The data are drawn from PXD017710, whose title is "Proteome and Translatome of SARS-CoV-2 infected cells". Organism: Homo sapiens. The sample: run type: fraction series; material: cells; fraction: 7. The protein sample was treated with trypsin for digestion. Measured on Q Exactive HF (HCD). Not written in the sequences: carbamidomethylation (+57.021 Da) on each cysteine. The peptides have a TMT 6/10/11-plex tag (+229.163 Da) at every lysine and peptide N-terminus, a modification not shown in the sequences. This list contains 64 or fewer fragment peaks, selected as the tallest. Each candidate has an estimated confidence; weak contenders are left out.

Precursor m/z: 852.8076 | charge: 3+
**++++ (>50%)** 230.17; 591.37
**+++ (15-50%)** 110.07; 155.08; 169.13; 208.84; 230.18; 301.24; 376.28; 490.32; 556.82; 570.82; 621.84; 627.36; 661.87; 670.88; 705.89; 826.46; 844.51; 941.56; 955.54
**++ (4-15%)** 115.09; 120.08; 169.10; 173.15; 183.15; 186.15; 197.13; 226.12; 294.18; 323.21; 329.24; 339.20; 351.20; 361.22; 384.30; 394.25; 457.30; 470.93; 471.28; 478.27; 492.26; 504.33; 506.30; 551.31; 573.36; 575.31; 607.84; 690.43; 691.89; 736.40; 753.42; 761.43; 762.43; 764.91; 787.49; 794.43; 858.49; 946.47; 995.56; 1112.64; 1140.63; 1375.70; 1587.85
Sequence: TRPWLQELSMGSPGPVTNK (high, 99%)
Modifications: only the fixed ones | Elemental formula: C108[13C]8H188N28[15N]2O32S | Cleavages seen: 13 of 18 | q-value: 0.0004 | Organism: Homo sapiens
Annotated peaks: whole tag 230.17, PGPV internal 351.20, y1 376.28, y5^2 394.25, y7^2 471.28, y2 490.32, b6^2 506.30, b7^2 570.82, y3-H2O 573.36, y3 591.37, b8^2 627.36, b9-H2O^2 661.87, b9^2 670.88, y4 690.43, b10^2 736.40, b4-NH3 753.42, b11^2 764.91, y5 787.49, y6 844.51, y7 941.56, a7 1112.64, b7 1140.63